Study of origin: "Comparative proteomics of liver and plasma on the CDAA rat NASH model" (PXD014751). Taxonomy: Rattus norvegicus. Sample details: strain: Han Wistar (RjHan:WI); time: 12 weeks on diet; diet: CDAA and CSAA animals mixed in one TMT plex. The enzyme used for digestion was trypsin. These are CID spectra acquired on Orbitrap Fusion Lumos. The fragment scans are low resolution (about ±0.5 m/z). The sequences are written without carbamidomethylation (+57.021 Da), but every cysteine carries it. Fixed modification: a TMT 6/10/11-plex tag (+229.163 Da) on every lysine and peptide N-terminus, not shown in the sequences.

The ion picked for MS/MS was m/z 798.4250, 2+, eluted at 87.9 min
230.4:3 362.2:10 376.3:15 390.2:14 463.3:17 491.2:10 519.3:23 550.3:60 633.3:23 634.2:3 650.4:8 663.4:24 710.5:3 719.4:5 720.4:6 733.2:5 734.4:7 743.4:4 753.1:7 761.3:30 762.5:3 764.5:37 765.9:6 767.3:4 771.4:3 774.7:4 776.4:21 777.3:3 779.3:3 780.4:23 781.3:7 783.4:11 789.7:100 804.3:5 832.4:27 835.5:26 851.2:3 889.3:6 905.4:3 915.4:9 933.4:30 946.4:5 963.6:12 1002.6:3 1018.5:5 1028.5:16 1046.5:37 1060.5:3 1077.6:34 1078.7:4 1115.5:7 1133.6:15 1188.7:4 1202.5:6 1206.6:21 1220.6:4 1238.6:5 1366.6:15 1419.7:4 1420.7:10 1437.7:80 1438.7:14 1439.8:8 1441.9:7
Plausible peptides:
1. CENQATISSK (99%)
Chemical formula: C60[13C]8H116N16[15N]2O23S
Calculated mass: 1594.8391 Da
Intensity explained: 69%
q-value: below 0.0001
Protein match: Albumin (Alb, P02770)
Location: 289-298
Protein's organism: Rattus norvegicus
Measured neutral mass: 1594.835 Da
Stretches of unproven order: none
Peaks accounted for: 362.2: a1 | 376.3: y1 | 390.2: b1 | 463.3: y2 | 491.2: a2 | 519.3: b2 | 550.3: y3 | 633.3: b3 | 634.2: b3 M+1 | 663.4: y4 | 743.4: b4-H2O | 761.3: b4 | 764.5: y5 | 789.7: precursor-H2O^2 | 804.3: a5 | 832.4: b5 | 835.5: y6 | 905.4: a6 | 915.4: b6-H2O | 933.4: b6 | 946.4: y7-NH3 | 963.6: y7 | 1018.5: a7 | 1028.5: b7-H2O | 1046.5: b7 | 1060.5: y8-NH3 | 1077.6: y8 | 1078.7: y8 M+1 | 1115.5: b8-H2O | 1133.6: b8 | 1188.7: y9-H2O | 1202.5: b9-H2O | 1206.6: y9 | 1220.6: b9